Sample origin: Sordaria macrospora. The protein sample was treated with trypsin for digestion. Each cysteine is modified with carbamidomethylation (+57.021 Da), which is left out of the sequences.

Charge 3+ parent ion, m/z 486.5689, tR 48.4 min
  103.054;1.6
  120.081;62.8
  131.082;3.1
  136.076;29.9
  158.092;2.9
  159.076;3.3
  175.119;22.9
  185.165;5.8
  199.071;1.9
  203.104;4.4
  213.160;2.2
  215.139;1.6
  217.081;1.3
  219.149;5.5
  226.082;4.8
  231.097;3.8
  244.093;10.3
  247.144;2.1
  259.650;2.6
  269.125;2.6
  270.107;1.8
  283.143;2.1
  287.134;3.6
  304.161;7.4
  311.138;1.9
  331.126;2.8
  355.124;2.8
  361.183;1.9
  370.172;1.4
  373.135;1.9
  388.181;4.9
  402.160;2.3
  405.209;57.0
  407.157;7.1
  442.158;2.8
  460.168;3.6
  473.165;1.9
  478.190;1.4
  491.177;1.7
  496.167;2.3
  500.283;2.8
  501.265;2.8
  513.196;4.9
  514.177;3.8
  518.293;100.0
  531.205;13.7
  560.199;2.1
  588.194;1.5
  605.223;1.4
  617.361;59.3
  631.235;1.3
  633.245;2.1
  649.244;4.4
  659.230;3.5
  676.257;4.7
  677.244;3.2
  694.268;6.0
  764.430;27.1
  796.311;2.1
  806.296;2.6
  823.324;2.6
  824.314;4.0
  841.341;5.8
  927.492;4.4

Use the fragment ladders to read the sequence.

From precursor m/z 486.5689 and charge 3+, the neutral mass comes to 1456.685 Da.

y series, C-terminal residue first, counted from water plus a proton (19.018):
y1 175.119: +156.101 = R
y2 304.161: +129.042 = E
y3 405.209: +101.048 = T
y4 518.293: +113.084 = L/I
y5 617.361: +99.068 = V
y6 764.430: +147.069 = F
y7 927.492: +163.062 = Y
What is left from the last y ion to MH+: 530.20 = a gap that this step does not resolve

From a start of one proton (1.007), the b ions read from the N-terminal end:
b2 159.076: +158.069 = a gap consistent with A + S, or G + T
b4 402.160: +243.084 = a gap consistent with D + Q, or E + N, or G + W
b5 531.205: +129.045 = E
b6 694.268: +163.063 = Y
b7 841.341: +147.073 = F

So far the sequence reads {158.069}{243.084}EYFVLTER, with masses in place of the unread parts. L is written for L/I.

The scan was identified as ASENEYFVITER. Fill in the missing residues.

- AS: calculated 158.069, observed 158.069
- EN: calculated 243.086, observed 243.084
The peptide's calculated mass is 1456.683 Da.

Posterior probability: 0.99
Assigned peaks:
175.119	y1
304.161	y2
405.209	y3
518.293	y4
259.650	y4^2
617.361	y5
764.430	y6
927.492	y7
159.076	b2
402.160	b4
531.205	b5
694.268	b6
841.341	b7
158.092	y1-NH3
287.134	y2-NH3
388.181	y3-NH3
500.283	y4-H2O
501.265	y4-NH3
270.107	b3-H2O
513.196	b5-H2O
514.177	b5-NH3
676.257	b6-H2O
677.244	b6-NH3
823.324	b7-H2O
824.314	b7-NH3
131.082	a2
185.165	VI-CO internal
199.071	SE-H2O internal
203.104	TE-CO internal
213.160	VI internal
215.139	IT internal
217.081	SE internal
219.149	FV-CO internal
226.082	EN-H2O internal
231.097	TE internal
244.093	EN internal
247.144	FV internal
283.143	YF-CO internal
311.138	YF internal
331.126	SEN internal
355.124	ENE-H2O internal
373.135	ENE internal
407.157	NEY internal
460.168	SENE internal
120.081	imm(F)
136.076	imm(Y)